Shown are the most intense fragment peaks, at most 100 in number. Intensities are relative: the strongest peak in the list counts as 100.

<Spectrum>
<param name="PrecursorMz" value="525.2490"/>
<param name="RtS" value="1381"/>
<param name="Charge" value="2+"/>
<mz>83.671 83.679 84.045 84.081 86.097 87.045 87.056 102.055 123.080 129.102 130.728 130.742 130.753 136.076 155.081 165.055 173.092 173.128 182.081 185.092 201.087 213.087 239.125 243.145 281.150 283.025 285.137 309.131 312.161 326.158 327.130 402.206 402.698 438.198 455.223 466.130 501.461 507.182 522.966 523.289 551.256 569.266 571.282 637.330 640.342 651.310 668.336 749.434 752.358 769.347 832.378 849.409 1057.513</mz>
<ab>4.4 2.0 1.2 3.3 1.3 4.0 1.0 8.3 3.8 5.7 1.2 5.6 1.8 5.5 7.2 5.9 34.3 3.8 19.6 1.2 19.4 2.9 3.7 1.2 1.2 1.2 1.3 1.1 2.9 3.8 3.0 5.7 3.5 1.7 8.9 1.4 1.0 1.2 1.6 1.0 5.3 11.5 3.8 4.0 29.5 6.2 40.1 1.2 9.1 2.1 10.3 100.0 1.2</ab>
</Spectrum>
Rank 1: AEPDNKNVY, probability 99%
Mods: none
Elemental formula: C45H68N12O17
Calculated monoisotopic mass: 1048.4825 Da
Precursor mass error: +0.9 ppm
Share of listed intensity explained: 70%
Bond coverage: 6 of 8
Protein: Dolichyl-diphosphooligosaccharide--protein glycosyltransferase subunit 2 (RPN2, P04844)
Fragment matches:
m/z 182.081: y1
m/z 281.150: y2
m/z 523.289: y4
m/z 637.330: y5
m/z 752.358: y6
m/z 849.409: y7
m/z 201.087: b2
m/z 769.347: b7
m/z 832.378: y7-NH3
m/z 173.092: a2
m/z 185.092: internal-PD-CO
m/z 213.087: internal-PD
m/z 243.145: internal-NK
m/z 327.130: internal-PDN
m/z 455.223: internal-PDNK
m/z 569.266: internal-PDNKN
m/z 668.336: internal-PDNKNV
m/z 84.045: imm E-H2O
m/z 84.081: imm K-NH3
m/z 87.056: imm N
m/z 102.055: imm E
m/z 136.076: imm Y

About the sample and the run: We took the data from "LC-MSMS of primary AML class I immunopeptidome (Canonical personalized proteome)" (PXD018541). Material from Homo sapiens was analysed. Recorded for this sample: material: leukemic blasts; clinical group: acute myeloid leukemia; extract: MHC class I peptides. No protease was added before measurement. The mass spectrometer used for acquisition was Q Exactive HF.